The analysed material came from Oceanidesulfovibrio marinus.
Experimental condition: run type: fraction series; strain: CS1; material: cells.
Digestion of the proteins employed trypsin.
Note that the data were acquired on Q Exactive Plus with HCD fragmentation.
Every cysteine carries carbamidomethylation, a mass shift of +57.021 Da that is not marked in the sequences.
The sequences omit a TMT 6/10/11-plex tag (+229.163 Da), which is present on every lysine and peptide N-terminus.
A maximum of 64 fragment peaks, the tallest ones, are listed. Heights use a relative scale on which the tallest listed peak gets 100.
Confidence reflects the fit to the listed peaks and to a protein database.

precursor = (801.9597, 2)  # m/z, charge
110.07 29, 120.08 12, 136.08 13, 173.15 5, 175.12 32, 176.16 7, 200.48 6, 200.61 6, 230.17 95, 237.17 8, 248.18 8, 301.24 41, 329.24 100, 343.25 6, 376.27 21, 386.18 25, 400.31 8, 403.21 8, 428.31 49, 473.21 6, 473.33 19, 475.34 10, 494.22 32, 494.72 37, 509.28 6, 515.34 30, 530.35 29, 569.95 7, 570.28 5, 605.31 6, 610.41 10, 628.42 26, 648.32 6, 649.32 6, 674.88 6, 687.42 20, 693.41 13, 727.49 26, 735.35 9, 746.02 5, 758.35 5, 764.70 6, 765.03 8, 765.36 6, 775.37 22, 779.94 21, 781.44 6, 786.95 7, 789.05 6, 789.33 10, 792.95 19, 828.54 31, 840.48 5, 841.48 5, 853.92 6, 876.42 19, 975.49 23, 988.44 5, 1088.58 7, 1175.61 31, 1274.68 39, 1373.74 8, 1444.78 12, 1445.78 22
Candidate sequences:
1. VVSIVTPTSSPMR, probability 0.99
Molecular formula: C67[13C]4H124N17[15N]O21S; Calculated mass: 1601.9014 Da; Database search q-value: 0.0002; From protein: Putative regulatory protein DQK91_20625 (DQK91_20625, A0A6P1ZE69); Location: 20-32; Protein's organism: Oceanidesulfovibrio marinus; Measured neutral mass: 1601.905 Da; Stretches of unproven order: P7-S10, P11-M12
Annotated peaks: [(175.12, "y1"), (230.17, "intact tag"), (301.24, "a1"), (329.24, "b1"), (386.18, "y3-NH3"), (400.31, "a2"), (403.21, "y3"), (428.31, "b2"), (473.21, "y4-NH3"), (515.34, "b3"), (610.41, "b4-H2O"), (628.42, "b4"), (727.49, "b5"), (758.35, "y7-NH3"), (775.37, "y7"), (792.95, "prec-H2O++"), (828.54, "b6"), (876.42, "y8"), (975.49, "y9"), (1088.58, "y10"), (1175.61, "y11"), (1274.68, "y12")]